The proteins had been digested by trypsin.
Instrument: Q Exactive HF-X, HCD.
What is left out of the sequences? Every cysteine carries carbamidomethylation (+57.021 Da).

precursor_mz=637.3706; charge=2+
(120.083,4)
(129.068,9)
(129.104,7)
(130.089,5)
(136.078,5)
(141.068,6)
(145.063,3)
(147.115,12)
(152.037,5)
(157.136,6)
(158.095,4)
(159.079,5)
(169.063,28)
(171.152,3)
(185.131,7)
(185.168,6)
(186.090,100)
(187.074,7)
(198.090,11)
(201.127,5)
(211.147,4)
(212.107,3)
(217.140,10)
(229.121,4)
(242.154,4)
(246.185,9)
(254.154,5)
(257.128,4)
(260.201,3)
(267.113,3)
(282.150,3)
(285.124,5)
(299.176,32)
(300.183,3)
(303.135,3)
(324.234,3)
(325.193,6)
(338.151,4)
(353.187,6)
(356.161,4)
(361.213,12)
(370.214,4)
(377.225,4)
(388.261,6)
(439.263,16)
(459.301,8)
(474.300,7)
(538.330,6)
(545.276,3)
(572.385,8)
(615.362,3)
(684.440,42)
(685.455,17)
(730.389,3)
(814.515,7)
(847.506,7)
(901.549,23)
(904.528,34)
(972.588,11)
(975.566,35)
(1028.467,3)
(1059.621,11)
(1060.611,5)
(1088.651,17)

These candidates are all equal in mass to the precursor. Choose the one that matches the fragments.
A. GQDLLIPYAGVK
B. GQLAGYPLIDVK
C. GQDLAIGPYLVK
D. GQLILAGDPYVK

Answer: B, GQLAGYPLIDVK. Count of matched b and y ions: 4 for A, 12 for B, 4 for C and 6 for D.

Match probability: 99%
Peak annotations: 186.090 = b2, 684.440 = y6, 975.566 = y9, 904.528 = y8, 299.176 = b3, 169.063 = b2-NH3, 1088.651 = y10, 439.263 = internal-PLID, 147.115 = y1, 361.213 = y3, 129.068 = internal-AG, 246.185 = y2, 847.506 = y7, 474.300 = y4, 185.131 = internal-LA, 129.104 = y1-H2O, 353.187 = b4-NH3, 157.136 = internal-LA-CO, 538.330 = internal-PLIDV, 136.078 = imm. Y, 201.127 = internal-ID-CO, 130.089 = y1-NH3, 242.154 = internal-QL, 211.147 = internal-PL, 370.214 = b4, 229.121 = internal-ID, 158.095 = a2, 324.234 = internal-PLI, 282.150 = b3-NH3